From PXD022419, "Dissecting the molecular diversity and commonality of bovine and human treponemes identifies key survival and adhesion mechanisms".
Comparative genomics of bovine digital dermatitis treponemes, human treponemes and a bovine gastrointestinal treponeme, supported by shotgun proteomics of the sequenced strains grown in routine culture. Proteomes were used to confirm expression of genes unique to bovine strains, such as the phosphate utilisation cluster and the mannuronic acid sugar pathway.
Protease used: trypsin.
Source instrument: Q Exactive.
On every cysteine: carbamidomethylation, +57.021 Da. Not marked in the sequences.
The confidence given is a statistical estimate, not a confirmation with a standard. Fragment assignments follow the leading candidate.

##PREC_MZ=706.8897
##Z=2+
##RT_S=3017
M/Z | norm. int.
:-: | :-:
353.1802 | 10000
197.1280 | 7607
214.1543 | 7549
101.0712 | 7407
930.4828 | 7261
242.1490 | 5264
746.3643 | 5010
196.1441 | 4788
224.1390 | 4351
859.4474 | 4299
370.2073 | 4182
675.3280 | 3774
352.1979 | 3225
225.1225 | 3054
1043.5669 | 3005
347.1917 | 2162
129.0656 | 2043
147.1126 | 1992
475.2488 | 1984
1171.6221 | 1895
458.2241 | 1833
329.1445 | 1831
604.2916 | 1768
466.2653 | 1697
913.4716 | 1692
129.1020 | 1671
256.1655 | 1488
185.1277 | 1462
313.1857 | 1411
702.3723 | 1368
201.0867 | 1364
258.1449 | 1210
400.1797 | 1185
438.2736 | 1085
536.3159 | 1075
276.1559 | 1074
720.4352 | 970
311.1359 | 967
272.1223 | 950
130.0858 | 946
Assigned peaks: {"y1 +K": 147.11, "y2 +E": 276.16, "y3 +A": 347.19, "y4 +Q": 475.25, "y5 +E": 604.29, "y6 +A": 675.33, "y7 +A": 746.36, "y8 +L": 859.45, "y9 +A": 930.48, "y10 +I": 1043.57, "y11 +Q": 1171.62, "b2 +QL": 242.15, "b3 +Q": 370.21, "y1-H2O": 129.10, "y1-NH3": 130.09, "y2-H2O": 258.14, "y4-NH3": 458.22, "b2-H2O": 224.14, "b2-NH3": 225.12, "b3-H2O": 352.20, "b3-NH3": 353.18, "b4-NH3": 466.27, "b5-H2O": 536.32, "b7-H2O": 720.44, "a1": 101.07, "a2": 214.15, "int. IA": 185.13, "int. AE": 201.09, "int. ALA": 256.17, "int. AAE": 272.12, "int. AEQ-H2O": 311.14, "int. QIA": 313.19, "int. AEQ": 329.14, "int. AAEQ": 400.18}
Possible sequences:
  QLQIALAAEQAEK (confidence 0.99)
Calculated monoisotopic mass: 1411.7671 Da
Bond coverage: 11 of 12
From protein: Lipoprotein (HMPREF9195_00358, A0AA87NT64)
Observed mass: 1411.765 Da
Residues the ladder does not order: Q1-L2